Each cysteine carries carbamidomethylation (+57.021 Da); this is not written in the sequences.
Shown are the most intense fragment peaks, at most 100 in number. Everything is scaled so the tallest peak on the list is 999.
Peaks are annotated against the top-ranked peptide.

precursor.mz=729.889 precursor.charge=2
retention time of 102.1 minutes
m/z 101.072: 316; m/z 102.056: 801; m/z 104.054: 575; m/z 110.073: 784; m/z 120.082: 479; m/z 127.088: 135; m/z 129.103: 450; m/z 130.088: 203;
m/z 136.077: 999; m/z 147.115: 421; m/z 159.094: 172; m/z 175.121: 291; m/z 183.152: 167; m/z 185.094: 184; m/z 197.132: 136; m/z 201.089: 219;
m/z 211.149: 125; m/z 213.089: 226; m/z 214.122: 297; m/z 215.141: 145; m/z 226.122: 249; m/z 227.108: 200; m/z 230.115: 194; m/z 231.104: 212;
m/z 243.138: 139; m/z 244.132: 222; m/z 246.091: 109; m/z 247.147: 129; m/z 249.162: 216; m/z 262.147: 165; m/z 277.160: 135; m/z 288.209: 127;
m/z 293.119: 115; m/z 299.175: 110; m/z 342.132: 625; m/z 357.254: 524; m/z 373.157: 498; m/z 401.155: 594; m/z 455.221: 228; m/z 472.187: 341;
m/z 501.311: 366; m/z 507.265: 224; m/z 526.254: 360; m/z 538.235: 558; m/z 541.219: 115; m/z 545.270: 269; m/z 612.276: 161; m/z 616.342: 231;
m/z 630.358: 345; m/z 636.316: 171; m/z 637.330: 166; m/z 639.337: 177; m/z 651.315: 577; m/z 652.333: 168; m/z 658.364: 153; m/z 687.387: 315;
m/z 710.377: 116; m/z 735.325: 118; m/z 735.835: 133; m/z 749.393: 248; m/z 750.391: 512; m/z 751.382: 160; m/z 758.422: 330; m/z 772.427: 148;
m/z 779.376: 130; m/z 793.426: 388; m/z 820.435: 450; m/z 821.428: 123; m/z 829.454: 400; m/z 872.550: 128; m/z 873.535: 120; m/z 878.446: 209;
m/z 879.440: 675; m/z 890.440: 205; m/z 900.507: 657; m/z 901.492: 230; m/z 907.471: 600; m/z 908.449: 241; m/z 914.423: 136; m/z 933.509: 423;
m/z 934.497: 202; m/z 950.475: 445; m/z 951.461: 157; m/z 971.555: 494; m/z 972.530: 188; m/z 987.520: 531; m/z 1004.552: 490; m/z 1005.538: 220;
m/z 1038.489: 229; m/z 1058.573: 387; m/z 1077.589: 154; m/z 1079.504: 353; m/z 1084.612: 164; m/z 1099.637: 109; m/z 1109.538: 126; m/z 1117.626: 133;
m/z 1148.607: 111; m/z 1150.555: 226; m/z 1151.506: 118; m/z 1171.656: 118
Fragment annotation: 147.115 -> y1, 507.265 -> y4, 636.316 -> y5, 749.393 -> y6, 820.435 -> y7, 933.509 -> y8, 1004.552 -> y9, 1117.626 -> y10, 213.089 -> b2, 342.132 -> b3, 455.221 -> b4, 526.254 -> b5, 639.337 -> b6, 710.377 -> b7, 129.103 -> y1-H2O, 130.088 -> y1-NH3, 987.520 -> y9-NH3, 1099.637 -> y10-H2O, 934.497 -> b9-H2O, 185.094 -> a2, 102.056 -> imm E
First choice: DPELALAIESCLK (0.99)
Mods: only the fixed ones
Formula: C63H107N15O22S
Calculated monoisotopic mass: 1457.7436 Da
Intensity explained: 24%
Bonds covered: 9 of 12
From protein: Structural maintenance of chromosomes protein 6 (SMC6, Q96SB8)
Residues: 516-528
Stretches of unproven order: D1-P2, S10-L12

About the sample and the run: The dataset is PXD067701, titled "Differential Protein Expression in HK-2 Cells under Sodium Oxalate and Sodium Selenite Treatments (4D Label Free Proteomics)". The biological material was derived from Homo sapiens. The proteins underwent trypsin digestion. Run on Q Exactive, fragmented with HCD.